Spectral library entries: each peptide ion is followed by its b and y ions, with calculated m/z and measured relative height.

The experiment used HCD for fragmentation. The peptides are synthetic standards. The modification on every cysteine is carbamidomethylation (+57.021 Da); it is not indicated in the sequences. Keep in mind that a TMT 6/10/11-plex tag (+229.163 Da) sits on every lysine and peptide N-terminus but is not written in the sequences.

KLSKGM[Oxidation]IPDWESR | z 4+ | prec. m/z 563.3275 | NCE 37
175.119 (26) [y1] 262.151 (94) [y2] 294.218 (13) [b1^2+]
350.760 (5) [b2^2+] 382.272 (6) [b4^3+] 391.194 (5) [y3]
394.276 (5) [b3^2+] 395.180 (12) [y6^2+] 401.279 (9) [b5^3+]
450.291 (26) [b6^3+] 487.986 (16) [b7^3+] 558.679 (43) [b9^3+]
572.905 (3) [b4^2+] 577.273 (100) [y4] 587.428 (3) [b1]
601.415 (5) [b5^2+] 620.706 (3) [b10^3+] 663.720 (10) [b11^3+]
674.933 (9) [b6^2+] 692.300 (14) [y5] 692.730 (4) [b12^3+]
700.512 (3) [b2] 731.475 (5) [b7^2+] 789.353 (61) [y6]
837.515 (5) [b9^2+] 902.437 (5) [y7] 930.555 (3) [b10^2+]

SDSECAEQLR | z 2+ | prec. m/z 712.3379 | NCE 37
175.119 (86) [y1] 288.203 (13) [y2] 317.202 (20) [b1]
416.262 (44) [y3] 432.229 (83) [b2] 519.261 (15) [b3]
545.304 (6) [y4] 616.341 (10) [y5] 648.304 (53) [b4]
776.372 (33) [y6] 808.334 (50) [b5] 879.372 (59) [b6]
905.415 (11) [y7] 992.447 (100) [y8] 1008.414 (83) [b7]
1107.474 (28) [y9] 1136.473 (49) [b8]

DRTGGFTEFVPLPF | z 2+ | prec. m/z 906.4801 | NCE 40
166.086 (2) [y1] 263.139 (100) [y2] 345.197 (5) [b1]
376.223 (2) [y3] 482.756 (4) [b7^2+] 501.298 (3) [b2]
547.277 (52) [b8^2+] 620.812 (27) [b9^2+] 670.346 (7) [b10^2+]
718.872 (2) [b11^2+] 863.457 (2) [b6] 964.505 (2) [b7]
1093.548 (20) [b8] 1240.616 (9) [b9] 1339.684 (2) [b10]

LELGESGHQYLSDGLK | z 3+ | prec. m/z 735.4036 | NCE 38
343.254 (13) [b1] 376.276 (79) [y1] 472.297 (18) [b2]
489.360 (14) [y2] 526.782 (52) [b8^2+] 546.381 (82) [y3]
585.381 (12) [b3] 590.812 (100) [b9^2+] 642.402 (15) [b4]
645.356 (4) [y9^2+] 661.408 (23) [y4] 672.343 (17) [b10^2+]
748.440 (59) [y5] 771.445 (28) [b5] 829.915 (15) [b13^2+]
858.477 (24) [b6] 861.524 (30) [y6] 915.498 (67) [b7]
1024.588 (40) [y7] 1052.557 (11) [b8] 1152.646 (7) [y8]

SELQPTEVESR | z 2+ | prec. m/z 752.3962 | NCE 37
175.119 (24) [y1] 262.151 (66) [y2] 317.202 (16) [b1]
391.194 (5) [y3] 409.206 (1) [y7^2+] 446.245 (48) [b2]
473.235 (3) [y8^2+] 490.262 (24) [y4] 559.329 (41) [b3]
619.305 (4) [y5] 687.387 (100) [b4] 720.352 (3) [y6]
784.440 (2) [b5] 817.405 (52) [y7] 885.488 (7) [b6]
945.464 (13) [y8] 1014.531 (29) [b7] 1058.548 (24) [y9]
1113.599 (10) [b8] 1187.590 (11) [y10] 1242.641 (16) [b9]
1329.674 (10) [b10]

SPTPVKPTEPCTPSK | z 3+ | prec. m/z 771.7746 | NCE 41
280.684 (3) [y3^2+] 317.202 (86) [b1] 331.208 (3) [y4^2+]
376.276 (39) [y1] 463.308 (12) [y2] 515.303 (35) [b3]
534.845 (36) [b6^2+] 560.361 (100) [y3] 633.895 (10) [b8^2+]
661.408 (24) [y4] 698.416 (18) [b9^2+] 711.424 (18) [b5]
801.950 (6) [y10^2+] 821.439 (13) [y5] 826.958 (3) [b11^2+]
851.484 (3) [y11^2+] 900.010 (11) [y12^2+] 918.492 (74) [y6]
999.061 (5) [y14^2+] 1047.534 (6) [y7] 1068.682 (9) [b6]
1148.582 (4) [y8] 1245.635 (32) [y9]

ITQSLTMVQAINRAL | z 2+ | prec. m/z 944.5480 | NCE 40
343.254 (100) [b1] 444.302 (32) [b2] 473.283 (19) [y4]
572.361 (38) [b3] 657.404 (17) [y6] 659.393 (47) [b4]
772.477 (29) [b5] 785.463 (9) [y7] 873.524 (47) [b6]
884.531 (14) [y8] 1004.565 (31) [b7] 1015.572 (13) [y9]
1103.633 (13) [b8] 1116.619 (12) [y10] 1229.703 (12) [y11]
1316.735 (17) [y12] 1545.842 (17) [y14]

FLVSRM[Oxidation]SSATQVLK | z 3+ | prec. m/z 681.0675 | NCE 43
376.276 (100) [y1] 377.239 (42) [b1] 416.766 (9) [b5^2+]
489.360 (62) [y2] 490.323 (38) [b2] 588.428 (29) [y3]
589.391 (36) [b3] 676.423 (16) [b4] 716.487 (11) [y4]
817.534 (11) [y5] 888.572 (7) [y6] 975.604 (7) [y7]
1665.920 (3) [b13]

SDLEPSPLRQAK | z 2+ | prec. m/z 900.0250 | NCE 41
317.202 (11) [b1] 376.276 (51) [y1] 432.229 (100) [b2]
447.313 (15) [y2] 471.308 (6) [y6^2+] 545.313 (25) [b3]
563.351 (47) [y8^2+] 575.371 (22) [y3] 674.356 (58) [b4]
684.414 (23) [y10^2+] 771.409 (6) [b5] 858.441 (12) [b6]
941.609 (11) [y6] 1125.694 (72) [y8] 1254.737 (8) [y9]
1367.821 (24) [y10]

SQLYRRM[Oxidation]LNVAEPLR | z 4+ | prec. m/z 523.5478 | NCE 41
175.119 (100) [y1] 193.132 (11) [y3^2+] 288.203 (8) [y2]
317.202 (6) [b1] 345.208 (16) [b6^3+] 385.256 (98) [y3]
394.220 (1) [b7^3+] 439.258 (18) [b5^2+] 445.261 (26) [b2]
469.929 (4) [b9^3+] 502.952 (6) [b10^3+] 514.298 (30) [y4]
517.309 (7) [b6^2+] 526.631 (4) [b11^3+] 558.345 (11) [b3]
569.645 (10) [b12^3+] 585.336 (45) [y5] 601.996 (3) [b13^3+]
639.691 (2) [b14^3+] 684.404 (9) [y6] 704.390 (2) [b9^2+]
721.408 (4) [b4] 798.447 (5) [y7] 911.531 (4) [y8]

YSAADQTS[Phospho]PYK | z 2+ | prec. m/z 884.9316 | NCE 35
376.276 (58) [y1] 393.234 (43) [b1] 480.266 (34) [b2]
539.339 (11) [y2] 551.303 (34) [b3] 622.340 (23) [b4]
636.392 (100) [y3] 737.367 (90) [b5] 865.425 (27) [b6]
966.473 (7) [b7]

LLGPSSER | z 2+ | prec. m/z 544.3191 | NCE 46
175.119 (100) [y1] 304.162 (8) [y2] 343.254 (84) [b1]
391.194 (6) [y3] 456.338 (31) [b2] 513.360 (62) [b3]
575.278 (7) [y5] 632.300 (15) [y6] 697.445 (9) [b5]
745.384 (18) [y7] 784.477 (3) [b6]

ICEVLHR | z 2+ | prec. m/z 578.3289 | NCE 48
175.119 (100) [y1] 312.178 (13) [y2] 343.254 (27) [b1]
425.262 (7) [y3] 503.285 (32) [b2] 524.330 (12) [y4]
632.328 (97) [b3] 653.373 (3) [y5] 731.396 (29) [b4]
813.404 (7) [y6] 844.480 (6) [b5]

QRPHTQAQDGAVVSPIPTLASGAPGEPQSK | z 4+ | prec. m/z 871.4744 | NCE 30
344.713 (18) [y4^2+] 376.276 (5) [y1] 409.234 (2) [y5^2+]
463.308 (9) [y2] 473.915 (2) [b11^3+] 486.272 (54) [y7^2+]
506.937 (2) [b12^3+] 521.790 (7) [y8^2+] 568.971 (5) [b14^3+]
591.366 (4) [y3] 601.322 (4) [b15^3+] 639.016 (4) [b16^3+]
646.339 (9) [b9^2+] 688.419 (54) [y4] 705.050 (2) [b18^3+]
710.368 (16) [b11^2+] 742.745 (2) [b19^3+] 759.902 (26) [b12^2+]
766.424 (4) [b20^3+] 784.928 (4) [y14^2+] 809.437 (32) [b13^2+]
852.953 (30) [b14^2+] 874.483 (5) [y6] 901.479 (7) [b15^2+]
958.021 (100) [b16^2+] 971.536 (100) [y7] 1042.573 (5) [y8]
1057.071 (7) [b18^2+] 1099.594 (12) [y9] 1113.613 (4) [b19^2+]
1149.132 (5) [b20^2+] 1186.627 (11) [y10] 1221.159 (7) [b22^2+]
1256.677 (19) [b23^2+] 1257.664 (19) [y11] 1291.670 (5) [b9]
1398.235 (2) [b26^2+] 1617.866 (2) [b13] 1704.898 (2) [b14]